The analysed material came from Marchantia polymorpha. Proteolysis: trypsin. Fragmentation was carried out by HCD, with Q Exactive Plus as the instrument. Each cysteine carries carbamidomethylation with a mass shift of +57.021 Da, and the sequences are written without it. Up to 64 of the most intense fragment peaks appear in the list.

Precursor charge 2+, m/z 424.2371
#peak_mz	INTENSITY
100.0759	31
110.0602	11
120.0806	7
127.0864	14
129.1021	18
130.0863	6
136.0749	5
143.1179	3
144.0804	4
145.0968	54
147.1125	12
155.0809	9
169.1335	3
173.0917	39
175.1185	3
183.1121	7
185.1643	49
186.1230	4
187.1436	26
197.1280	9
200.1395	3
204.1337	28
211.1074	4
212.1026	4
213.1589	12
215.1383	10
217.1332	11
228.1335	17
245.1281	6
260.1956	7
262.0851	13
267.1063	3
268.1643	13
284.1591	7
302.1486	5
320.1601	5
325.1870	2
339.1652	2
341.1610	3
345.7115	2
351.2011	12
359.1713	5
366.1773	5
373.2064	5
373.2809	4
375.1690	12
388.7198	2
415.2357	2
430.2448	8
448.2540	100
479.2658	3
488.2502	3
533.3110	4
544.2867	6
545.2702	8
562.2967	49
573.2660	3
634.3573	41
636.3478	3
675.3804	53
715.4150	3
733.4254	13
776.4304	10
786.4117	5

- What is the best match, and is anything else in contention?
  ATLNPFGK
Match probability: 0.99

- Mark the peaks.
  147.1125 [y1], 204.1337 [y2], 351.2011 [y3], 448.2540 [y4], 562.2967 [y5], 675.3804 [y6], 776.4304 [y7], 388.7198 [y7^2], 173.0917 [b2], 129.1021 [y1-18], 130.0863 [y1-17], 186.1230 [y2-18], 430.2448 [y4-18], 545.2702 [y5-17], 155.0809 [b2-18], 268.1643 [b3-18], 145.0968 [a2], 415.2357 [precursor-18^2], 187.1436 [int TL-28], 197.1280 [int TL-18], 200.1395 [int LN-28], 212.1026 [int NP], 215.1383 [int TL], 217.1332 [int PF-28], 228.1335 [int LN], 245.1281 [int PF], 302.1486 [int PFG], 325.1870 [int LNP], 359.1713 [int NPF], 120.0806 [imm F]

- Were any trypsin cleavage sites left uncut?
  No missed sites.

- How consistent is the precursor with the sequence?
  The deviation from the calculated m/z of 424.2373 is -0.4 ppm.